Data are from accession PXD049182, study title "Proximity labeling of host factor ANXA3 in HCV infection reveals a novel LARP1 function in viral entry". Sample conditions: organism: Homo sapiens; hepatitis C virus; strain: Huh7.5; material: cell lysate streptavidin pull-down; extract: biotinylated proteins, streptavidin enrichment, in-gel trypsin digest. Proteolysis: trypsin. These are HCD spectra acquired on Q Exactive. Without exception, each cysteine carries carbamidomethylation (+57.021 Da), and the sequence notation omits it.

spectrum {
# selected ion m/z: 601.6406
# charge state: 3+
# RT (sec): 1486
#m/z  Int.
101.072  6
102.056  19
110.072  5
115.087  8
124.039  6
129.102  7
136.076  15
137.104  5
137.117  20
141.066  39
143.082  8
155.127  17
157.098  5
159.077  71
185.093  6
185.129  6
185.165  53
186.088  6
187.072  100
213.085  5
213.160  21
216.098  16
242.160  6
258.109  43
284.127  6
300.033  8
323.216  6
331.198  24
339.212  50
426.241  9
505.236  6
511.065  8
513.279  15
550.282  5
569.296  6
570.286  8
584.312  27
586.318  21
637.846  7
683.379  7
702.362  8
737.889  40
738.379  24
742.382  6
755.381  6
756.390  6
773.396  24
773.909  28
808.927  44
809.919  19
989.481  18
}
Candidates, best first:
1. GEAAAER[Label:13C(6)15N(4)]PGEAAVASSPSK[Label:13C(6)15N(2)] (secure, 99%)
PTMs: a heavy SILAC label on R7 and a heavy SILAC label on K19
Precursor error: +4.1 ppm
Share of listed intensity explained: 58%
Bond coverage: 12 of 18
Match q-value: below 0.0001
Order taken from the database: G1-E2, R7-A12
Ions assigned:
- 155.13: y1 +K[Label:13C(6)15N(2)]
- 242.16: y2 +S
- 339.21: y3 +P
- 426.24: y4 +S
- 513.28: y5 +S
- 584.31: y6 +A
- 683.38: y7 +V
- 637.85: y13++
- 702.36: y14++ +E
- 737.89: y15++ +A
- 773.40: y16++ +A
- 808.93: y17++ +A
- 187.07: b2 +GE
- 258.11: b3 +A
- 137.12: y1-H2O
- 159.08: a2
- 115.09: internal AA-CO
- 143.08: internal AA
- 157.10: internal SP-CO
- 185.09: internal SP
- 284.13: internal PGE
- 102.06: Imm-E